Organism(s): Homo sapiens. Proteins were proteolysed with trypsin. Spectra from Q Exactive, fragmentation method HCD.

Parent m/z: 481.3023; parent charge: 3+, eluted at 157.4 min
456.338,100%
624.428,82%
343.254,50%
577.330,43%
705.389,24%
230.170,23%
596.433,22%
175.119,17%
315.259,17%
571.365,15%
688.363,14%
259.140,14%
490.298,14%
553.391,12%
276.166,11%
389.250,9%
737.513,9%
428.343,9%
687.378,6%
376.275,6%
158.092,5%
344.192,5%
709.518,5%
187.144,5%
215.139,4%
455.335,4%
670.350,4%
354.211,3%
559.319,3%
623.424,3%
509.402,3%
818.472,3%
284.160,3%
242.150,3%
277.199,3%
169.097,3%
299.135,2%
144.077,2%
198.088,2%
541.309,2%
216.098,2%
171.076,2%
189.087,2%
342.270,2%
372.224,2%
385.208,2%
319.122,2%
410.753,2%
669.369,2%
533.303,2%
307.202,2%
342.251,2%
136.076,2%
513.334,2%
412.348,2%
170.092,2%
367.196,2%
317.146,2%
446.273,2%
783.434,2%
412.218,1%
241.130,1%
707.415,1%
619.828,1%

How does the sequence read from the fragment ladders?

The 3+ precursor at m/z 481.3023 corresponds to a neutral mass of 1440.885 Da.

Start at 19.018 (water plus a proton) and follow the y series from the C-terminus:
y1 175.119: +156.101 = R
y2 276.166: +101.047 = T
y3 389.250: +113.084 = L/I
y4 490.298: +101.048 = T
y5 577.330: +87.032 = S
y6 705.389: +128.059 = Q
y7 818.472: +113.083 = L/I
Subtracting the last y ion from MH+: 623.42 = a stretch of undetermined residues

b ladder, read from the N-terminal end, beginning with a proton (1.007):
b1 343.254: +342.247 = L/I with the terminal +229.16
b2 456.338: +113.084 = L/I
b3 553.391: +97.053 = P
b4 624.428: +71.037 = A
b5 737.513: +113.085 = L/I

It matches [TMT6plex]-LLPALQSTITR, which is 1440.887 Da by calculation. Caveat: nothing in these steps tells L from I.

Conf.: 99%
Fragment ions:
ion	m/z
b2+	456.34
b4+	624.43
b1+	343.25
y5+	577.33
y6+	705.39
whole tag	230.17
a4+	596.43
y1+	175.12
a1+	315.26
y6-NH3+	688.36
y2-NH3+	259.14
y4+	490.30
b3+	553.39
y2+	276.17
y3+	389.25
b5+	737.51
a2+	428.34
y6-H2O+	687.38
y1-NH3+	158.09
y6-H2O++	344.19
a5+	709.52
internal-TI-CO	187.14
internal-TI	215.14
y5-H2O+	559.32
y7+	818.47
internal-LQ	242.15
internal-PA	169.10
internal-QST-H2O	299.14
internal-QS-H2O	198.09
internal-QS	216.10
internal-ST-H2O	171.08
internal-ST	189.09
y3-NH3+	372.22
internal-QST	317.15